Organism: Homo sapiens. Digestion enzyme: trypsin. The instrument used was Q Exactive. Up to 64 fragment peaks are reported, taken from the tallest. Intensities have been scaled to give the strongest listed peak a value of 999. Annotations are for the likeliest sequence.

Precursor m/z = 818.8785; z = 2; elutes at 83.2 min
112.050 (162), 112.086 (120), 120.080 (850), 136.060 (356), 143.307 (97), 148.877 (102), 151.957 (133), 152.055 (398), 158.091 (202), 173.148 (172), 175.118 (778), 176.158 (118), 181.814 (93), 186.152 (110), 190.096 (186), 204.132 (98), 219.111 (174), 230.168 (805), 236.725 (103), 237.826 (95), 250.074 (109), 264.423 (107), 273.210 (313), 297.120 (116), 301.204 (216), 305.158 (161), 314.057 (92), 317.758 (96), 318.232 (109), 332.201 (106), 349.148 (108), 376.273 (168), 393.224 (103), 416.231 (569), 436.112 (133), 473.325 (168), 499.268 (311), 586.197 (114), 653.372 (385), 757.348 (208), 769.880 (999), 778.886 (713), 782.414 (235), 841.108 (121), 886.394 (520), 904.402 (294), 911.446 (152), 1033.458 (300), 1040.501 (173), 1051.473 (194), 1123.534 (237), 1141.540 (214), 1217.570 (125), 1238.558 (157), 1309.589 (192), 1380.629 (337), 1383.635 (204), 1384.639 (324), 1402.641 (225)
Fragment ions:
175.118 → y(1) +R
393.224 → y(3) +AF
653.372 → y(5) +FL
782.414 → y(6) +E
911.446 → y(7) +E
1040.501 → y(8) +E
301.204 → b(1) +[TMT6plex]-A
416.231 → b(2) +D
158.091 → y(1)-17
305.158 → y(2)-17
1123.534 → y(9)-98
1238.558 → y(10)-98
499.268 → b(3)-98
757.348 → b(5)-98
886.394 → b(6)-98
1033.458 → b(7)-98
1217.570 → b(9)-98
273.210 → a(1)
769.880 → precursor-98^2+
219.111 → AF internal
112.086 → Imm-R-17
120.080 → Imm-F
230.168 → cleaved tag
Best candidate: [TMT6plex]-ADT[Phospho]EEEFLAFR (very high)
PTMs: a TMT 6/10/11-plex tag on the N-terminus and phosphorylation on T3 | Molecular formula: C67[13C]4H107N15[15N]O26P | Theoretical neutral mass: 1635.7385 Da | Source protein: Proliferation marker protein Ki-67 (MKI67, P46013) | Residues: 1762-1772 | Protein's organism: Homo sapiens | Order not shown by the fragments: F7-L8, A9-F10